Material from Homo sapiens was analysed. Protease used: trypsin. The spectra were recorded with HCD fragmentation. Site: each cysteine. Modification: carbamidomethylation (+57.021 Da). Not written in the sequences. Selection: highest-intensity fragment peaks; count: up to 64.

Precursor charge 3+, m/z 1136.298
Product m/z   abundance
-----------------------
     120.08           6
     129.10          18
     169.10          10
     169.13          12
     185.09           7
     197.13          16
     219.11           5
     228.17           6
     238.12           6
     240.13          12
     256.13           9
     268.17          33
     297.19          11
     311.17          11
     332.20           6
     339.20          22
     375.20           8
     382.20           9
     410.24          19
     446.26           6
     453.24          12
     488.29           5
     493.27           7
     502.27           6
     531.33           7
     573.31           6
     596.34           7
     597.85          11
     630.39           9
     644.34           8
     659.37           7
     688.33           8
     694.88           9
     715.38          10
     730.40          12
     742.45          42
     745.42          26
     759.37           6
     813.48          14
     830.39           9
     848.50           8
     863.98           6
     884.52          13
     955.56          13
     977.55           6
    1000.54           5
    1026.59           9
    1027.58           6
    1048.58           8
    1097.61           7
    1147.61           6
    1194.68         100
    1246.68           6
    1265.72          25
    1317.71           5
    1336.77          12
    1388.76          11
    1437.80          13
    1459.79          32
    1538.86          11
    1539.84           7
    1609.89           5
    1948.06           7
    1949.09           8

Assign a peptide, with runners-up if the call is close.
VKAFLADPSAFVAAAPVAAATTAAPAAAAAPAKVEAK
Conf.: firm
Close rivals: none close

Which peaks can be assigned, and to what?
F immonium at 120.08; y1-H2O at 129.10; int. AP at 169.10; int. PV-CO at 169.13; int. PS at 185.09; int. PV at 197.13; int. AF at 219.11; b2 at 228.17; int. PSA-H2O at 238.12; int. AAP at 240.13; int. PSA at 256.13; int. APV at 268.17; int. PAK at 297.19; int. AAAP at 311.17; int. AFL at 332.20; int. AAPV at 339.20; int. PVAAA at 410.24; y4 at 446.26; int. PAAAAA at 453.24; int. PSAFV at 502.27; int. PSAFVA at 573.31; int. PAKVEA at 596.34; y13^2+ at 597.85; b6 at 630.39; b13^2+ at 659.37; b14^2+ at 694.88; b15^2+ at 730.40; y7 at 742.45; b7 at 745.42; y8 at 813.48; b18^2+ at 863.98; y9 at 884.52; y10 at 955.56; b10 at 1000.54; y11 at 1026.59; y12 at 1097.61; b11 at 1147.61; y13 at 1194.68; b12 at 1246.68; y14 at 1265.72; b13 at 1317.71; y15 at 1336.77; b14 at 1388.76; y16 at 1437.80; b15 at 1459.79; y17 at 1538.86; b16-NH3 at 1539.84; y18 at 1609.89; y22 at 1948.06

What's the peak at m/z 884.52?
Ion y9 is the peak at m/z 884.52: the last 9 residues (AAPAKVEAK), charge 1+.

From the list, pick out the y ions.
y4, y7, y8, y9, y10, y11, y12, y13, y14, y15, y16, y17, y18 and y22.